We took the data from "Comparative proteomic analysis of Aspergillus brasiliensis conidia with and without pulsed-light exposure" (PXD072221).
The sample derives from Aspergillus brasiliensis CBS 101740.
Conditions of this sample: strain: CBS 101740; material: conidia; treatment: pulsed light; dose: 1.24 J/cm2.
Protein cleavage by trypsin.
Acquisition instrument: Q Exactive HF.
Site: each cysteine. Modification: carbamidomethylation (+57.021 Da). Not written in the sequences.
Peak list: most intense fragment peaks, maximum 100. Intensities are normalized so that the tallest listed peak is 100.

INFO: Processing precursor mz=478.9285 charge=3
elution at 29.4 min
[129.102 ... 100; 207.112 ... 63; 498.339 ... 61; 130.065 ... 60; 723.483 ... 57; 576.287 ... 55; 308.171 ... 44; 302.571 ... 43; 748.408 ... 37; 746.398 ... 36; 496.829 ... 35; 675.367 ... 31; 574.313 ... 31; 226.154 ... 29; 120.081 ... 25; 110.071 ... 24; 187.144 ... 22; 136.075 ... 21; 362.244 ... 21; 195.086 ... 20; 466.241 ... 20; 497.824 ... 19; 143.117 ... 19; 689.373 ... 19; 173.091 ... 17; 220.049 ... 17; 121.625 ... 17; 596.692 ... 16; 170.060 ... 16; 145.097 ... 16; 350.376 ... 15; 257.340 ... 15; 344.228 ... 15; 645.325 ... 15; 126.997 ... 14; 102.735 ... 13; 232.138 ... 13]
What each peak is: 129.10 = y1-H2O | 576.29 = b7 | 308.17 = b3 | 746.40 = y8 | 675.37 = y7 | 574.31 = y6 | 110.07 = imm. H | 195.09 = b2 | 689.37 = b8
Candidates:
1. HGIPGGGIATGAEGIK | 90%
Modifications: none; Chemical formula: C62H103N19O20; Mass error: +0.7 ppm; Share of listed intensity explained: 33%; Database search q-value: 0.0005; Protein: Peptide hydrolase (ASPBRDRAFT_33045, A0A1L9U9T4); Species: Aspergillus brasiliensis; Residues whose order the peaks leave open: H1-G2, P4-G7, G11-K16